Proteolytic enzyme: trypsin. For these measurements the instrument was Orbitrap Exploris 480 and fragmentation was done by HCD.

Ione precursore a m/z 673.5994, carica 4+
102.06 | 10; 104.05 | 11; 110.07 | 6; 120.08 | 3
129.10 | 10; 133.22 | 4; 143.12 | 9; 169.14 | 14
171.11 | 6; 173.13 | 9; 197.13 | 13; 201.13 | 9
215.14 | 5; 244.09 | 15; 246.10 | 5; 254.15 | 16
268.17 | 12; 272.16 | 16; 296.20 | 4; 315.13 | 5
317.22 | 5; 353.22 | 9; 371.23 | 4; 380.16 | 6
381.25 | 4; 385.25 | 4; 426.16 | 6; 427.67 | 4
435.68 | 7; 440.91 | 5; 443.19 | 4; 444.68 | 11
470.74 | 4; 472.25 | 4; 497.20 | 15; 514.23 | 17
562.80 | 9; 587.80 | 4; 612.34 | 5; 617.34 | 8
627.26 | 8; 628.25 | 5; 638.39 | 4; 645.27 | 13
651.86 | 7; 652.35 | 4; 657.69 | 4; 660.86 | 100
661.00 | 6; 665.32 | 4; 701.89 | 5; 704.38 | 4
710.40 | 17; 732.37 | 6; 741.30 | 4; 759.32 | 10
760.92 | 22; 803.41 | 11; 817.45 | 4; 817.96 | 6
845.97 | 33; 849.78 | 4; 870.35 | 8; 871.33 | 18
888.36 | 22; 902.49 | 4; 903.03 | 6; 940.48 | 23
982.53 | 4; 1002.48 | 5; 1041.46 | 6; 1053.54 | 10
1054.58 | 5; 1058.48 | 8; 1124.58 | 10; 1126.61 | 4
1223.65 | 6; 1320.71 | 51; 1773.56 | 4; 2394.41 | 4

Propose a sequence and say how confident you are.
QADQAMNELGITVPVAIHADHYGIK
ID confidence: secure, 99%

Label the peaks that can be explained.
102.06,Imm-E
104.05,Imm-M
110.07,Imm-H
129.10,y1-H2O+
143.12,int(LG-CO)
169.14,int(VP-CO)
171.11,int(LG)
173.13,int(TV-CO)
197.13,int(VP)
201.13,int(TV)
215.14,int(IT)
244.09,int(DQ)
254.15,int(GIT-H2O)
268.17,int(PVA)
272.16,int(GIT)
296.20,int(VPV)
315.13,b3+
317.22,y3+
371.23,int(GITV)
381.25,int(PVAI)
385.25,int(LGIT)
426.16,b4-NH3+
440.91,y12+++
443.19,b4+
470.74,y8++
497.20,b5-NH3+
514.23,b5+
562.80,y10++
612.34,y11++
617.34,y5+
627.26,b6-H2O+
628.25,b6-NH3+
645.27,b6+
651.86,y12-H2O++
652.35,y12-NH3++
660.86,y12++
701.89,y13-NH3++
710.40,y13++
732.37,y6+
741.30,b7-H2O+
759.32,b7+
760.92,y14++
803.41,y7+
817.45,y15++
845.97,y16++
870.35,b8-H2O+
871.33,b8-NH3+
888.36,b8+
902.49,y17++
940.48,y8+
1041.46,b10-NH3+
1053.54,y9+
1058.48,b10+
1124.58,y10+
1223.65,y11+
1320.71,y12+